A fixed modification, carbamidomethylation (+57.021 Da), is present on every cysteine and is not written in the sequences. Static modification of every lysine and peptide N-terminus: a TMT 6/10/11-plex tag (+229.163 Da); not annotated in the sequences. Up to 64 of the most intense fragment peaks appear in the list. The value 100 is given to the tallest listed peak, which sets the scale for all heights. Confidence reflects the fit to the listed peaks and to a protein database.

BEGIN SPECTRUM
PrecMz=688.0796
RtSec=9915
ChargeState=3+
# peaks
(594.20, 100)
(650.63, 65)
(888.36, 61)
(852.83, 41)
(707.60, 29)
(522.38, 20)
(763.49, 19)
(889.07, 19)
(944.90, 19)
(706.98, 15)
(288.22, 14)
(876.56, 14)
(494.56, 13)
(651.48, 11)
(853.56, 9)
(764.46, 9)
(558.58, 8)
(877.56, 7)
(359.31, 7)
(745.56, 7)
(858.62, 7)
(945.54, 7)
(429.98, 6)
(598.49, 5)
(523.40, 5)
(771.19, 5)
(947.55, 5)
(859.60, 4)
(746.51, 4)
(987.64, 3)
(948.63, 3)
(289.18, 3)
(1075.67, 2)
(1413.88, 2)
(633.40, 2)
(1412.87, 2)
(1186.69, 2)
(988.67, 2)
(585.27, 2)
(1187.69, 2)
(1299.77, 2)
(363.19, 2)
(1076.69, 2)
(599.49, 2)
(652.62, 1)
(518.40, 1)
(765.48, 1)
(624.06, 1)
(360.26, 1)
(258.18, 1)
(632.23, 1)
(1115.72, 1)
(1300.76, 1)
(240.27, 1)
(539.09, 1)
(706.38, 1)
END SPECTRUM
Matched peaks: 594.20 (b9²⁺), 650.63 (b10²⁺), 888.36 (b14²⁺), 852.83 (b13²⁺), 522.38 (y4), 763.49 (y6), 944.90 (b15²⁺), 706.98 (b11²⁺), 288.22 (y2), 876.56 (y7), 494.56 (b7²⁺), 764.46 (y6+i), 558.58 (b8²⁺), 877.56 (y7+i), 359.31 (y3), 745.56 (b5), 598.49 (b4), 523.40 (y4+i), 771.19 (b12²⁺), 947.55 (y8), 987.64 (b7), 948.63 (y8+i), 1075.67 (y9), 633.40 (y5-NH3), 1412.87 (b11), 988.67 (b7+i), 1076.69 (y9+i), 599.49 (b4+i), 360.26 (y3+i), 1115.72 (b8)
Rank 1: GVLVFLEQALIQYALR
How sure: secure
Modifications: only the fixed ones; Chemical formula: C95[13C]4H161N22[15N]O24; Cleavages seen: 11 of 15; Measured neutral mass: 2061.217 Da; Residues whose order the peaks leave open: G1-V4, L6-E7

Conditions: Sampled organism(s): Homo sapiens. Proteins were cut into peptides with trypsin. The peptide ions were fragmented by CID; the mass spectrometer was Orbitrap Fusion Lumos. Low-resolution MS/MS; allow 0.5 m/z on fragment masses.